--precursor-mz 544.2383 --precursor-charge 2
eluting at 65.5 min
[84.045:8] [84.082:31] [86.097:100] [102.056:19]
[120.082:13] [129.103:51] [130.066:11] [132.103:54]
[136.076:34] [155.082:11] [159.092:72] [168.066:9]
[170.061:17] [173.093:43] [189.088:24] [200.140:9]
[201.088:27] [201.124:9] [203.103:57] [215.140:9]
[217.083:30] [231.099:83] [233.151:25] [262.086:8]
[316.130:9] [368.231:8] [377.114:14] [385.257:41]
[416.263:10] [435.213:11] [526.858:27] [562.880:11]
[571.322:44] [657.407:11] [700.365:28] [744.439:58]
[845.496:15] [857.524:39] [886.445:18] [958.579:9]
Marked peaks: imm L/I at 86.097; y1 at 132.103; imm Y at 136.076; b2 at 217.083; y2 at 233.151; a2 at 189.088; imm E at 102.056; internal NM[Oxidation]D at 377.114; y2-18 at 215.140; imm E-18 at 84.045
Peptide: SEVNM[Oxidation]DYTL - 90%
Mods: oxidation on M5 | Error: +7.4 ppm | Explained intensity: 29% | Bond coverage: 3 of 8 | Order taken from the database: S1-E2, V3-Y7

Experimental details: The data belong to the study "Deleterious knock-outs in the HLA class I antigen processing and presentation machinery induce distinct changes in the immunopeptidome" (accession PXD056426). Organism of origin: Homo sapiens. Sample conditions: strain: HAP1; material: cultured cells; extract: HLA class I immunopeptides (W6/32 immunoprecipitation). Keep in mind that nobody digested this sample with a protease before measuring it. Fragment spectra were generated by HCD and measured on Q Exactive HF.